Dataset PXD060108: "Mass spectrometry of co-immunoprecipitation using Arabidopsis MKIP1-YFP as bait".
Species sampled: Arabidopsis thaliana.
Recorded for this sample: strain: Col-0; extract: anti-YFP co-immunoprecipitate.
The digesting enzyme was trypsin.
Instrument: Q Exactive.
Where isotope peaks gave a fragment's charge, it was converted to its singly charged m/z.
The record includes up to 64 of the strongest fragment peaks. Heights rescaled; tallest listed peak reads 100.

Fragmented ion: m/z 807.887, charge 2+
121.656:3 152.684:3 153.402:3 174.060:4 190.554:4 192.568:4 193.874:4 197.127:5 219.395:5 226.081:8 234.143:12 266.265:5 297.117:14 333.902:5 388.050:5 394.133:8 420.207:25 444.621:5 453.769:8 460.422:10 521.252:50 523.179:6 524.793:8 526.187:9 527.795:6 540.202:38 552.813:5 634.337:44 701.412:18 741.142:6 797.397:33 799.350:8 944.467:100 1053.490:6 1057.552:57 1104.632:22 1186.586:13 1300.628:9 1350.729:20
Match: EGQNEIFYITGESK 99%
Modified residues: none
Molecular formula: C71H107N17O26
Theoretical neutral mass: 1613.7573 Da
Cleavages seen: 9 of 13
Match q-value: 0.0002
Peak assignments: y2 234.143, b3-H2O 297.117, y4 420.207, y5 521.252, b5-H2O 540.202, y6 634.337, y7 797.397, y8 944.467, y9 1057.552, y10 1186.586, y11 1300.628